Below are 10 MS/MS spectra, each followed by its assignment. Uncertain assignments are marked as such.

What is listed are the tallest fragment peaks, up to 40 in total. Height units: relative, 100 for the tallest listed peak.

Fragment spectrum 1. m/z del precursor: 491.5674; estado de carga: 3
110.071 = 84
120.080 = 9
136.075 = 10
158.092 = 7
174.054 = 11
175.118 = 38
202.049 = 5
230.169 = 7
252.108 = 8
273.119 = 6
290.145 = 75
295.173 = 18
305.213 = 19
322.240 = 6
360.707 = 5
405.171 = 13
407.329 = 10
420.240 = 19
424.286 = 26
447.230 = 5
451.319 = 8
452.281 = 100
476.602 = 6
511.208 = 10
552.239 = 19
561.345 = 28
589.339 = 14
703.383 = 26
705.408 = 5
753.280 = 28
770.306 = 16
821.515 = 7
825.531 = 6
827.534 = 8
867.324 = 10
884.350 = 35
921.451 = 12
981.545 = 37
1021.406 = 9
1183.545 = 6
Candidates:
  (+304.21)-FHNW(+31.99)FDDR	good
PTMs: a TMTpro tag on the N-terminus and dioxidation on W4
Theoretical neutral mass: 1471.6805 Da
Assigned peaks: 110.071: immonium H; 120.080: immonium F; 158.092: y1-NH3; 175.118: y1; 252.108: internal HN; 273.119: y2-NH3; 290.145: y2; 295.173: b2++; 305.213: tag ion; 405.171: y3; 424.286: a1; 452.281: b1; 511.208: y7++; 552.239: y4; 561.345: a2; 589.339: b2; 703.383: b3; 753.280: y5-NH3; 770.306: y5; 867.324: y6-NH3; 884.350: y6; 921.451: b4; 1021.406: y7; 1183.545: b6

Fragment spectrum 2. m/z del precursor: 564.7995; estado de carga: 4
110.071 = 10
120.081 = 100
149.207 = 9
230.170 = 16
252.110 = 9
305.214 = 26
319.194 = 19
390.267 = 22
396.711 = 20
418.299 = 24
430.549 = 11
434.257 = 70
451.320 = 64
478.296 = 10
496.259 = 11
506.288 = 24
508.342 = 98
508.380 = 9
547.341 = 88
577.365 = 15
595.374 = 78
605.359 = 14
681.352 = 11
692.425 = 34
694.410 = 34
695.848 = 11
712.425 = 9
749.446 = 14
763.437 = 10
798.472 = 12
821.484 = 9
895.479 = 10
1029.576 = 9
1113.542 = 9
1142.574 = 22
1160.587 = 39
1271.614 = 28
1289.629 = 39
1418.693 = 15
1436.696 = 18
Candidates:
  (+304.21)-ELFSNLQEFAGPSGK(+304.21) and an aluminium ion in place of three protons (+23.958 Da), position not fixed by the fragments	good
Assigned peaks: 120.081: immonium F; 305.214: tag ion; 434.257: b1; 451.320: y1; 508.342: y2; 547.341: b2; 577.365: y3-H2O; 595.374: y3; 681.352: y10++; 692.425: y4; 694.410: b3; 749.446: y5; 763.437: b4-H2O; 895.479: b5; 1271.614: b8-H2O; 1289.629: b8; 1418.693: b9-H2O; 1436.696: b9

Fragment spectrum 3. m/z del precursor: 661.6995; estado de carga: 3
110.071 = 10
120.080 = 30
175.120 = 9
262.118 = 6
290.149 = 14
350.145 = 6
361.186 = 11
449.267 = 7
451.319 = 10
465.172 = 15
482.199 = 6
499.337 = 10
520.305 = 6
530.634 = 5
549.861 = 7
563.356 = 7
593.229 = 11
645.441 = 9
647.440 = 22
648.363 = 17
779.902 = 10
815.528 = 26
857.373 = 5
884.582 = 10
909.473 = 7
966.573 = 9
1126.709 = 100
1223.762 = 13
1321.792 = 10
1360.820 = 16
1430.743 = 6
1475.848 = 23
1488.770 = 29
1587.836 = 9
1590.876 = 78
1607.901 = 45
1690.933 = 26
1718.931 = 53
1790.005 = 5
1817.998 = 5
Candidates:
  (+304.21)-FK(+304.21)LEPHDDQVF	firm
PTMs: a TMTpro tag on the N-terminus and a TMTpro tag on K2
Theoretical neutral mass: 1982.0759 Da
Assigned peaks: 110.071: immonium H; 120.080: immonium F; 350.145: internal PHD; 465.172: internal PHDD; 499.337: b3++; 593.229: internal PHDDQ; 857.373: y7; 884.582: b2; 1126.709: b4; 1223.762: b5; 1360.820: b6; 1475.848: b7; 1590.876: b8; 1690.933: a9; 1718.931: b9; 1790.005: a10; 1817.998: b10

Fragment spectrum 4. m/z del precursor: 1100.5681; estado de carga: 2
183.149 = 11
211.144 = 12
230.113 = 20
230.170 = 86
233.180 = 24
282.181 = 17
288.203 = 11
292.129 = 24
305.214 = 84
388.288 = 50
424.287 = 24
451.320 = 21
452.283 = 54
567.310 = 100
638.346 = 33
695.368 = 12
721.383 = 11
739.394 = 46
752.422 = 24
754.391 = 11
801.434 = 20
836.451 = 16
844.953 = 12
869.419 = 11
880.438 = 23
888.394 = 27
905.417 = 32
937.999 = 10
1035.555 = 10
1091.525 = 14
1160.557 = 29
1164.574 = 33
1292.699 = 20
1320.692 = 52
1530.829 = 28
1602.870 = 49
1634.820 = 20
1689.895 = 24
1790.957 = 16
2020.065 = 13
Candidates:
  [+304.2071]-FDATC[+45.9877]K[+304.2071]PLASTTQY	good
Assigned peaks: 282.181: internal PLA; 292.129: y2-H2O; 305.214: tag ion; 424.287: a1; 452.283: b1; 567.310: b2; 638.346: b3; 721.383: b4-H2O; 739.394: b4; 754.391: internal ATC[+45.9877]K[+304.2071]; 801.434: b9++; 844.953: b10++; 880.438: y8; 888.394: b5; 1292.699: a6; 1320.692: b6; 1530.829: b8

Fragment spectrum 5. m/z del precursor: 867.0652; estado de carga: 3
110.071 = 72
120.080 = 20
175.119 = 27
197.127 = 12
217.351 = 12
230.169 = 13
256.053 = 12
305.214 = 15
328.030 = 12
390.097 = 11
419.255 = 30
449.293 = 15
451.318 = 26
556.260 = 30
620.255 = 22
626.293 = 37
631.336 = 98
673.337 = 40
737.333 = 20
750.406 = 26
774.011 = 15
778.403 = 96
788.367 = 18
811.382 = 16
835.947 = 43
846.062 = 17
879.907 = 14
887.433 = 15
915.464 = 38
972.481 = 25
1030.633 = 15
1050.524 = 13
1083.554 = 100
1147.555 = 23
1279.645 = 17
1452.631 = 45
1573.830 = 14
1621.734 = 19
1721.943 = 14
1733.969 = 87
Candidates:
  (+304.21)-NPDFHGYDSDPVVDVW(+31.99)NMR	tentative
  (+304.21)-NPDFHGYDSDPVVDVWNM(+31.99)R	speculative
Localization is not certain.
Assigned peaks for the leading candidate: 110.071: immonium H; 120.080: immonium F; 175.119: y1; 197.127: internal PV; 305.214: tag ion; 419.255: b1; 620.255: y4-H2O; 631.336: b3; 737.333: y5; 750.406: a4; 778.403: b4; 915.464: b5; 972.481: b6; 1147.555: y9; 1452.631: b10

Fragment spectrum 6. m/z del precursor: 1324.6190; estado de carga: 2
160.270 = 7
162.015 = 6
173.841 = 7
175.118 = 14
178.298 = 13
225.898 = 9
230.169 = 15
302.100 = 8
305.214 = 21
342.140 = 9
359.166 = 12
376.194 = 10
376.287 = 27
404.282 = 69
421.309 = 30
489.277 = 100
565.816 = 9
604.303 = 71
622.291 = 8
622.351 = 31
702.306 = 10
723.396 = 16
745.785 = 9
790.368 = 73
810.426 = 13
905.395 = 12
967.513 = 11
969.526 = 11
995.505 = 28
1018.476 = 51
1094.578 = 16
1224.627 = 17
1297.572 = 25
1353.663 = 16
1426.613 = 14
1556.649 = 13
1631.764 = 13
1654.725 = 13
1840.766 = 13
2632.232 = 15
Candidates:
  (+304.21)-VW(+31.99)TSGQVEEYDLDADDINSR	good
PTMs: a TMTpro tag on the N-terminus and dioxidation on W2
Theoretical neutral mass: 2647.2210 Da
Assigned peaks: 175.118: y1; 302.100: internal DAD; 305.214: tag ion; 359.166: y3-NH3; 376.194: y3; 376.287: a1; 404.282: b1; 489.277: y4; 604.303: y5; 622.351: b2; 702.306: y6-NH3; 723.396: b3; 790.368: y7; 810.426: b4; 905.395: y8; 967.513: a6; 995.505: b6; 1018.476: y9; 1094.578: b7

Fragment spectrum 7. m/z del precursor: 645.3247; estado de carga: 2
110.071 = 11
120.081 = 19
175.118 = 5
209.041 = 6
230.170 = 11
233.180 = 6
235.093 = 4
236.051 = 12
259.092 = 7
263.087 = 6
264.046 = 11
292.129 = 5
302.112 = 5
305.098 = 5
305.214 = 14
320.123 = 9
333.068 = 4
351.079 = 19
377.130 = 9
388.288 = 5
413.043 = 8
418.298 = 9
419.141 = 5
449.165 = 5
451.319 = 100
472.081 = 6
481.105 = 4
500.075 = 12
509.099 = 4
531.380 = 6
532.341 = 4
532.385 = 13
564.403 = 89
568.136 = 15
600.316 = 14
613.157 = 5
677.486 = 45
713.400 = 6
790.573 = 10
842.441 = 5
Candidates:
  SC[+45.9877]NC[+45.9877]LLLK[+304.2071]	fair
Assigned peaks: 209.041: a2; 235.093: internal C[+45.9877]L-CO; 236.051: internal C[+45.9877]N-CO; 263.087: internal C[+45.9877]L; 264.046: internal C[+45.9877]N; 305.214: tag ion; 333.068: b3-H2O; 351.079: b3; 377.130: internal NC[+45.9877]L; 413.043: internal C[+45.9877]NC[+45.9877]; 451.319: y1; 472.081: a4; 500.075: b4; 564.403: y2; 613.157: b5; 677.486: y3; 790.573: y4

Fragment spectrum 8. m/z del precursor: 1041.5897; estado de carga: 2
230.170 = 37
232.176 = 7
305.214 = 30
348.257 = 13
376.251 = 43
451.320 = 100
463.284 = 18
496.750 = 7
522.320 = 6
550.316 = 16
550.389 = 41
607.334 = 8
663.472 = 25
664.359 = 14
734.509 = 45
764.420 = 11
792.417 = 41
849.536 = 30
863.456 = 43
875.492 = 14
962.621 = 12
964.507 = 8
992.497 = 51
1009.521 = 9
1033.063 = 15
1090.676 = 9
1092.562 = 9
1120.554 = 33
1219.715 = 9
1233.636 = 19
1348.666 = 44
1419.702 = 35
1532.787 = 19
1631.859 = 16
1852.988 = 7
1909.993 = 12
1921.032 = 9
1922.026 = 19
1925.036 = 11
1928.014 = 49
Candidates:
  (+304.21)-ASSGGQAEQLDALVK(+304.21)	firm
PTMs: a TMTpro tag on the N-terminus and a TMTpro tag on K15
Theoretical neutral mass: 2081.1614 Da
Assigned peaks: 305.214: tag ion; 348.257: a1; 376.251: b1; 451.320: y1; 463.284: b2; 522.320: a3; 550.316: b3; 550.389: y2; 607.334: b4; 663.472: y3; 664.359: b5; 734.509: y4; 764.420: a6; 792.417: b6; 849.536: y5; 863.456: b7; 962.621: y6; 964.507: a8; 992.497: b8; 1090.676: y7; 1092.562: a9; 1120.554: b9; 1219.715: y8; 1233.636: b10; 1348.666: b11; 1419.702: b12; 1532.787: b13; 1631.859: b14

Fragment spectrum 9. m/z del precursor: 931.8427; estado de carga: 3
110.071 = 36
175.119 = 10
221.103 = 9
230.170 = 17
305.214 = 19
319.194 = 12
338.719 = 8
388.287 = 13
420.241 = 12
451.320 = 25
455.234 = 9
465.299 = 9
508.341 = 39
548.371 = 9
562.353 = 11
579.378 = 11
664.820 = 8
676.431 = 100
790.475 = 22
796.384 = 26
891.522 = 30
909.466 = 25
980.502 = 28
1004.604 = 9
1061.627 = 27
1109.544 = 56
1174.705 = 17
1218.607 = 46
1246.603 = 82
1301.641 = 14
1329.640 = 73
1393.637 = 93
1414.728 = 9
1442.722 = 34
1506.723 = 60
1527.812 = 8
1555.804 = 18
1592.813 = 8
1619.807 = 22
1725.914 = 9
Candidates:
  (+304.21)-DEGW(+3.99)LAEHM(+15.99)LILGITNPAGK(+304.21)	good
PTMs: a TMTpro tag on the N-terminus, oxidation to kynurenine on W4, oxidation on M9 and a TMTpro tag on K20
Theoretical neutral mass: 2792.5028 Da
Assigned peaks: 110.071: immonium H; 305.214: tag ion; 338.719: y4++; 420.241: b1; 451.320: y1; 508.341: y2; 562.353: y3-NH3; 579.378: y3; 676.431: y4; 790.475: y5; 796.384: b4; 891.522: y6; 909.466: b5; 980.502: b6; 1004.604: y7; 1061.627: y8; 1109.544: b7; 1174.705: y9; 1218.607: a8; 1246.603: b8; 1329.640: b9-CH4SO; 1393.637: b9; 1442.722: b10-CH4SO; 1506.723: b10; 1555.804: b11-CH4SO; 1619.807: b11; 1725.914: b13-CH4SO

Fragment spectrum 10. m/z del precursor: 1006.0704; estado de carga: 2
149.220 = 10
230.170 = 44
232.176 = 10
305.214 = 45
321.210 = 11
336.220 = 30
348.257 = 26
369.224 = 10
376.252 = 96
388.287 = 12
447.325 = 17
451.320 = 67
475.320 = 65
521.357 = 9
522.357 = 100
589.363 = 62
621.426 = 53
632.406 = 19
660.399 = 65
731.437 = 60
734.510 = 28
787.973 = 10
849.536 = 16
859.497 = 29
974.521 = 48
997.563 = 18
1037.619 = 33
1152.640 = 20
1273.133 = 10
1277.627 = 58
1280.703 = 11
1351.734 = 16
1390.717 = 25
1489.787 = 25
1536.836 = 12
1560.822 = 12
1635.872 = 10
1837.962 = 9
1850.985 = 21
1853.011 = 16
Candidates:
  (+304.21)-AVNAAQDSTDLVAK(+304.21)	firm
PTMs: a TMTpro tag on the N-terminus and a TMTpro tag on K14
Theoretical neutral mass: 2010.1243 Da
Assigned peaks: 305.214: tag ion; 348.257: a1; 376.252: b1; 447.325: a2; 451.320: y1; 475.320: b2; 522.357: y2; 589.363: b3; 621.426: y3; 632.406: a4; 660.399: b4; 731.437: b5; 734.510: y4; 849.536: y5; 859.497: b6; 974.521: b7; 997.563: precursor-NH3++; 1037.619: y7; 1152.640: y8; 1277.627: b10; 1280.703: y9; 1351.734: y10; 1390.717: b11; 1489.787: b12; 1560.822: b13

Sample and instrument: Species: Mus musculus. Proteolytic enzyme: trypsin. Measurements were performed with Orbitrap Fusion Lumos as the instrument.